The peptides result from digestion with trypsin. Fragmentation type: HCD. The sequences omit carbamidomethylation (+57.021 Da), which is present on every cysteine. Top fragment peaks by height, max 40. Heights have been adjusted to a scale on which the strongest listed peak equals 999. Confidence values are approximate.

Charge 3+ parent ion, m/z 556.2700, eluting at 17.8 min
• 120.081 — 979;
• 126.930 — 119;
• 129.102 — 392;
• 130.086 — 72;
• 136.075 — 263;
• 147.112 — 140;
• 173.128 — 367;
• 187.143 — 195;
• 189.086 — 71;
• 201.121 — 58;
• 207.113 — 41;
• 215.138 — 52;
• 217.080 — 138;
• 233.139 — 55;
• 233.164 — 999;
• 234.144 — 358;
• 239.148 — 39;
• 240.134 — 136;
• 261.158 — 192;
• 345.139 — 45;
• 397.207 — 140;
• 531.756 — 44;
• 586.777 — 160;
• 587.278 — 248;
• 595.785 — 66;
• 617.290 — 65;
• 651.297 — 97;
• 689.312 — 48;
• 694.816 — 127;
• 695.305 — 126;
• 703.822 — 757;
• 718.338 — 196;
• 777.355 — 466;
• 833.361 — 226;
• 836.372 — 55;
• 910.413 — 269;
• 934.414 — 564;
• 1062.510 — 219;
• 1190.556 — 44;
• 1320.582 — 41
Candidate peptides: {"LFSEQKTDTGYYSK": "99%"}
Modifications: none
Elemental formula: C75H111N17O26
Precursor error: -0.3 ppm
Precursor neutral mass: 1665.788 Da
Peak annotations:
imm F 120.081
y1-H2O 129.102
y1-NH3 130.086
imm Y 136.075
y1 147.112
internal SE-CO 189.086
internal SE 217.080
a2 233.164
y2 234.144
b2 261.158
internal SEQ 345.139
y3 397.207
y9^2 531.756
y10-H2O^2 586.777
b5-H2O 587.278
y10^2 595.785
y5 617.290
y11-H2O^2 651.297
y12-H2O^2 694.816
y12-NH3^2 695.305
y12^2 703.822
y6 718.338
y13^2 777.355
y7 833.361
y8 934.414
y9 1062.510
y10 1190.556